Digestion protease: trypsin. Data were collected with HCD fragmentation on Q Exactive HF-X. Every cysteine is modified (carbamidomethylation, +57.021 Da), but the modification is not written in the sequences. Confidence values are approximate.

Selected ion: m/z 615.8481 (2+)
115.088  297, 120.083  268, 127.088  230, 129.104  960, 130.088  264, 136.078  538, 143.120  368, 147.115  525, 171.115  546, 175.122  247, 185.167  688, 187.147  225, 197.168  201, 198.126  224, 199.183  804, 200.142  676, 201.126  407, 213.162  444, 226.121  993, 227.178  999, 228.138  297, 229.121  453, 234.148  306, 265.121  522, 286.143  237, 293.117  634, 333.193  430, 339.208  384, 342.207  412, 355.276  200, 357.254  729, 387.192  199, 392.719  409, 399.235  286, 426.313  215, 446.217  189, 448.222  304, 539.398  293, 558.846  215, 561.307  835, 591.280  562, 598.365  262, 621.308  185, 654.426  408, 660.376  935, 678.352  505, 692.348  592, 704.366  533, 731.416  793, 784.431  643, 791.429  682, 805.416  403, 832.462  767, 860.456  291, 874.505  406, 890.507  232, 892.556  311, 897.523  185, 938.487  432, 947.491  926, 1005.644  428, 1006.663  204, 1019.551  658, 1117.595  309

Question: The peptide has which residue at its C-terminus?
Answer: R = arginine.

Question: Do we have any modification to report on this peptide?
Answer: None.

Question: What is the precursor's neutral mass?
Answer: It is 1229.682 Da, since (m/z − 1.00728) × 2 gives that value.

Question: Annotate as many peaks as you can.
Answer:
ion	m/z
y1	175.122
y3	333.193
y4	448.222
y5	561.307
y6	660.376
y7	731.416
y8	832.462
y9	947.491
y11	1117.595
b2	171.115
b4	399.235
a2	143.120
GLD internal	286.143
GLDT internal	387.192

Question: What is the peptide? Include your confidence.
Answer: LGLDTAVIDSAR
Assignment confidence: almost certain
Other contenders: -

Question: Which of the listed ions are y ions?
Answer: y1, y3, y4, y5, y6, y7, y8, y9 and y11.

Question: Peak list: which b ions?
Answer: b2 and b4.

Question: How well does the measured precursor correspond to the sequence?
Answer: With a calculated m/z of 615.8381, the error comes to +16.3 ppm.